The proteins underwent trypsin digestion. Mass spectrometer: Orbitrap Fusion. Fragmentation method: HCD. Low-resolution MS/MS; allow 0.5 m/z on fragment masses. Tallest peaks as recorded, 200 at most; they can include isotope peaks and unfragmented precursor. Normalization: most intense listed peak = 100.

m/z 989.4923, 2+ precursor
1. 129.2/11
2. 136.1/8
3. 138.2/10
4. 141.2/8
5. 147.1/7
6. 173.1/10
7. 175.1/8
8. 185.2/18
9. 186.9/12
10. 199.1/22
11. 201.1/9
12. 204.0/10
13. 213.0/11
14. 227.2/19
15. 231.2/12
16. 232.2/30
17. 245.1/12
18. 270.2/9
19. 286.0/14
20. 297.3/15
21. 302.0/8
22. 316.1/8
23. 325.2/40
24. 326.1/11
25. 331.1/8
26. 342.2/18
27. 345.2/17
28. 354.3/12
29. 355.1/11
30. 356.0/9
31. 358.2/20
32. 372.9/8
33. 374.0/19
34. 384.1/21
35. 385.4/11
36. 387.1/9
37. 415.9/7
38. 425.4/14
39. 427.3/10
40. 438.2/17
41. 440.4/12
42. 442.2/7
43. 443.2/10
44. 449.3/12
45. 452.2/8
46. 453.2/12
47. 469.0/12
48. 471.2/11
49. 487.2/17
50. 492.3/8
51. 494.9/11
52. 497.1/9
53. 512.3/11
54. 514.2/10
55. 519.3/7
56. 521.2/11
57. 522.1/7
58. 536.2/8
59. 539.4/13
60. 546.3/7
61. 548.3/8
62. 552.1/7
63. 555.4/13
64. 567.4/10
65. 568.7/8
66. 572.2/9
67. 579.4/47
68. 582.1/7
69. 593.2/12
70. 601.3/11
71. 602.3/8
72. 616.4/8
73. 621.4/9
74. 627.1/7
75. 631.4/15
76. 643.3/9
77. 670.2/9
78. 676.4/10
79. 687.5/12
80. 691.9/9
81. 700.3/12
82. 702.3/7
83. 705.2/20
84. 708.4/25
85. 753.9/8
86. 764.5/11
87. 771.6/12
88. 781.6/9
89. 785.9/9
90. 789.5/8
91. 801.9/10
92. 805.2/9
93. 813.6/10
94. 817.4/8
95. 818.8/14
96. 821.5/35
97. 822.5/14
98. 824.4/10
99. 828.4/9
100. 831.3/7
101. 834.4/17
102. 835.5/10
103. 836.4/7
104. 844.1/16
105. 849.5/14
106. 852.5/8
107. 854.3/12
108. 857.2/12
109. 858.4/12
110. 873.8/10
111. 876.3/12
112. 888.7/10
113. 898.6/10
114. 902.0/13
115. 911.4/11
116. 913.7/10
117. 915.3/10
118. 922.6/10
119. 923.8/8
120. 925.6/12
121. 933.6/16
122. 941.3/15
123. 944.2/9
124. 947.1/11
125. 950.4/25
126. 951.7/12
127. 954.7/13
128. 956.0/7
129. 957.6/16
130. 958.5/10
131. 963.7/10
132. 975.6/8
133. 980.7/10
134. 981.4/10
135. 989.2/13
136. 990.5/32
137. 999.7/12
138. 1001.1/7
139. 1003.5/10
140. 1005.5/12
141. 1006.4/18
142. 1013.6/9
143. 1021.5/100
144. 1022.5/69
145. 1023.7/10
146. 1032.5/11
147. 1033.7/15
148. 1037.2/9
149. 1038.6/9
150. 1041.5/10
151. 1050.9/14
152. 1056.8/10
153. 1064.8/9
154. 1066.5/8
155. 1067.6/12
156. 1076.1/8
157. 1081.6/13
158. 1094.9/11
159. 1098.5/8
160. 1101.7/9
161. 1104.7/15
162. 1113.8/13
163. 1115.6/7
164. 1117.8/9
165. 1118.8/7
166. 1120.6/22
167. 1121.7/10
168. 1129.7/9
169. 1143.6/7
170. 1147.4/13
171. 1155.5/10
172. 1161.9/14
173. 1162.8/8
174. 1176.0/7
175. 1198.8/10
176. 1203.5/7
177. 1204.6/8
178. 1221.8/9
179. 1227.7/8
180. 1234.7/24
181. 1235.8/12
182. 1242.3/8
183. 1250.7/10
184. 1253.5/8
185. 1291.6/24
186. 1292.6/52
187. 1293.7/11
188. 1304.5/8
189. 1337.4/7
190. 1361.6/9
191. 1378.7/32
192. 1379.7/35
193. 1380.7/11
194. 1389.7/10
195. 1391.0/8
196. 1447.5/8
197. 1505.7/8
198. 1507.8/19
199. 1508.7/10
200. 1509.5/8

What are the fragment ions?
175.1 -> y1, 232.2 -> y2, 345.2 -> y3, 492.3 -> y4, 579.4 -> y5, 708.4 -> y6, 821.5 -> y7, 950.4 -> y8, 1021.5 -> y9, 1120.6 -> y10, 1234.7 -> y11, 1291.6 -> y12, 1378.7 -> y13, 1507.8 -> y14, 227.2 -> b2, 342.2 -> b3, 471.2 -> b4, 858.4 -> b8, 453.2 -> b4-H2O, 1253.5 -> b12-NH3, 199.1 -> a2, 980.7 -> p-H2O++, 822.5 -> y7 M+1, 1022.5 -> y9 M+1, 1121.7 -> y10 M+1, 1235.8 -> y11 M+1, 1508.7 -> y14 M+1

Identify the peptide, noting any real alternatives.
* LLDEESGNVAELESFIGR (confidence 0.99)

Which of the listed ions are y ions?
y1, y2, y3, y4, y5, y6, y7, y8, y9, y10, y11, y12, y13 and y14.